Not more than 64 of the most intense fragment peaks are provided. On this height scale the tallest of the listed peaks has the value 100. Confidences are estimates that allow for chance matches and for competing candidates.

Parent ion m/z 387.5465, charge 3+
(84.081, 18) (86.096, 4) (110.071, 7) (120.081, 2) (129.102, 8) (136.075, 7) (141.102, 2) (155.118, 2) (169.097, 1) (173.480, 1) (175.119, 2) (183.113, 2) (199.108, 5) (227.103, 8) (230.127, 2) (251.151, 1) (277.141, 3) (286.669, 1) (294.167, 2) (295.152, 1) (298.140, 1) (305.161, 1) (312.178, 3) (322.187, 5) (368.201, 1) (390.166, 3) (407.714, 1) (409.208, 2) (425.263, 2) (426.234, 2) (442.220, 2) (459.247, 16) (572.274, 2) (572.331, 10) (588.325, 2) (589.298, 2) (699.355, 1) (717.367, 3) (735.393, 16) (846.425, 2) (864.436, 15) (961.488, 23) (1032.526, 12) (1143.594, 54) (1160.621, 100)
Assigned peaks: y2+ at 322.187 | y3+ at 459.247 | y3++ at 230.127 | y4+ at 572.331 | y4++ at 286.669 | y5+ at 735.393 | y5++ at 368.201 | y6+ at 864.436 | y7+ at 961.488 | y8+ at 1032.526 | b4+ at 426.234 | b5+ at 589.298 | b5++ at 295.152 | y2-NH3+ at 305.161 | y3-NH3+ at 442.220 | y6-H2O+ at 846.425 | b2-NH3+ at 183.113 | b4-NH3+ at 409.208 | b5-NH3+ at 572.274 | p+ at 1160.621 | APE internal at 298.140 | PEY internal at 390.166 | imm. K-NH3 at 84.081 | imm. L/I at 86.096 | imm. H at 110.071 | imm. F at 120.081 | imm. Y at 136.075
ID: KAPEYLHRF - secure
Monoisotopic mass: 1159.6138 Da
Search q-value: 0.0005
Protein: Ras GTPase-activating protein-binding protein 2 (G3BP2, Q9UN86)
Location: 25-33
Species: Homo sapiens

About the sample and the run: The biological material was derived from Homo sapiens. The study characterises the HLA class I immunopeptidome of an Ewing sarcoma cell line expressing HLA-A*02:01 to find presented epitopes of the tumour-associated antigen LOXHD1. Cells were analysed before and after interferon gamma exposure, and the eluted peptides were fractionated into pools before LC-MS. Sample conditions: run type: fraction series; strain: SK-N-MC expressing HLA-A*02:01; material: cells; health: Ewing sarcoma; treatment: untreated; extract: HLA class I peptides (bb7.2 immunoprecipitation); fraction: 8. The experiment did not involve protease digestion of the sample. Acquisition was done on Orbitrap Fusion.